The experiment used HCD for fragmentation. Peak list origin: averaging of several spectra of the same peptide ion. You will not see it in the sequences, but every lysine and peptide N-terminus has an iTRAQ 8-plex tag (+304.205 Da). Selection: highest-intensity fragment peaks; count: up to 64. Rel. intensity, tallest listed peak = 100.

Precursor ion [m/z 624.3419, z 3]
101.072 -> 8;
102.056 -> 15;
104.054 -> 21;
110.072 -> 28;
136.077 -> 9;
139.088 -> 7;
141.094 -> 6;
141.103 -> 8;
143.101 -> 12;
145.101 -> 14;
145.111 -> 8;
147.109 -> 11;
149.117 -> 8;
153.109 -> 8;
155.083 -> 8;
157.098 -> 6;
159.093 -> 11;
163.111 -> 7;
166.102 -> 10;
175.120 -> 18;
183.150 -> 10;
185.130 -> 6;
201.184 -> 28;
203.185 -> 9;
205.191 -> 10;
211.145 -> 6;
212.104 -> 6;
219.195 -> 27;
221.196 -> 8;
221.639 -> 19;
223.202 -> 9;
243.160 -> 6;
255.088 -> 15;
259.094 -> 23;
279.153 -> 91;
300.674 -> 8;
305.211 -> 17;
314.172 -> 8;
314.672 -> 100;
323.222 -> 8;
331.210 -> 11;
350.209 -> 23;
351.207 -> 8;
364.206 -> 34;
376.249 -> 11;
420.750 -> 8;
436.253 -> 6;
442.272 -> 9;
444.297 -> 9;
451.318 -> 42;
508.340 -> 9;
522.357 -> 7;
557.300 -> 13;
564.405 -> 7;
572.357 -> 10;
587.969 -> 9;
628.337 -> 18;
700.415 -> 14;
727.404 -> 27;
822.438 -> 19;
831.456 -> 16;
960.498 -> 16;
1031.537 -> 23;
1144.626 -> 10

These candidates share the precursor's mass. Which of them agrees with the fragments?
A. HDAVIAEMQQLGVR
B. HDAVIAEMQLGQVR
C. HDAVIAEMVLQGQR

The answer is A. Matched b and y ion counts: 18 for A, 16 for B and 15 for C.

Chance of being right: 0.99
Annotation:
175.12,y1+
331.21,y3+
444.30,y4+
572.36,y5+
700.42,y6+
831.46,y7+
960.50,y8+
1031.54,y9+
1144.63,y10+
442.27,b1+
221.64,b1++
557.30,b2+
279.15,b2++
628.34,b3+
314.67,b3++
727.40,b4+
364.21,b4++
420.75,b5++
157.10,int(GV)
185.13,int(IA)
314.17,int(IAE)
101.07,Q immonium
102.06,E immonium
104.05,M immonium
110.07,H immonium
305.21,tag ion